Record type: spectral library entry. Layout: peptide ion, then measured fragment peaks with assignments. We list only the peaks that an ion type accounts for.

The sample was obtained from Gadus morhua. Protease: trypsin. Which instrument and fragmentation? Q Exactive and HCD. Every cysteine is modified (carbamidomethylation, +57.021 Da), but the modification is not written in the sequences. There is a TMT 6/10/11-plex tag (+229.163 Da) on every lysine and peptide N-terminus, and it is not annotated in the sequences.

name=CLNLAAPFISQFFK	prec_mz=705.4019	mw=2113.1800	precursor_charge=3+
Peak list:
120.081(24) imm F; 169.097(5) int(AP); 183.113(4) int(IS-H2O); 201.123(5) int(IS); 216.098(9) int(SQ)
217.134(37) int(PF-CO); 228.134(6) int(LN); 230.170(49) intact tag; 245.129(37) int(PF); 358.212(7) int(PFI)
362.206(3) a1; 376.276(70) y1; 390.201(10) b1; 503.285(7) b2; 523.344(64) y2
617.328(42) b3; 670.413(40) y3; 702.417(9) a4; 730.413(46) b4; 781.449(7) y4-NH3
798.472(12) y4; 801.450(70) b5; 844.491(6) a6; 872.487(100) b6; 885.502(54) y5
998.585(17) y6; 1088.616(4) a8; 1116.606(9) b8; 1145.652(4) y7; 1242.706(4) y8
Match confidence: 99%